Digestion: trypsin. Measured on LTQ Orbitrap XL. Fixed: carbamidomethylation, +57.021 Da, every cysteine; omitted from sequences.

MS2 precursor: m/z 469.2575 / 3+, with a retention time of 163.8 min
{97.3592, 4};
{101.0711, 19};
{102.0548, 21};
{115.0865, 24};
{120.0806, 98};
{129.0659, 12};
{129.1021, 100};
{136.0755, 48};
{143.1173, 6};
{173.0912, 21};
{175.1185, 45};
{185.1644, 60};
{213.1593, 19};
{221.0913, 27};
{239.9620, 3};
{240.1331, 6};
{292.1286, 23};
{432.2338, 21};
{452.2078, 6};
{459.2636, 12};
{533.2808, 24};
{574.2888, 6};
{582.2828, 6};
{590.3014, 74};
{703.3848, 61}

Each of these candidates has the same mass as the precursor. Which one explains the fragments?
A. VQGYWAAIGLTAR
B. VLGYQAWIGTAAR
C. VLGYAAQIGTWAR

It is C, VLGYAAQIGTWAR. Matched b and y ion counts: 1 for A, 2 for B and 5 for C.

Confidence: 0.99
Fragment matches: 175.1185 (y1), 432.2338 (y3), 533.2808 (y4), 590.3014 (y5), 213.1593 (b2), 185.1644 (a2), 703.3848 (prec²⁺), 221.0913 (int GY), 292.1286 (int GYA), 101.0711 (Imm-Q), 136.0755 (Imm-Y)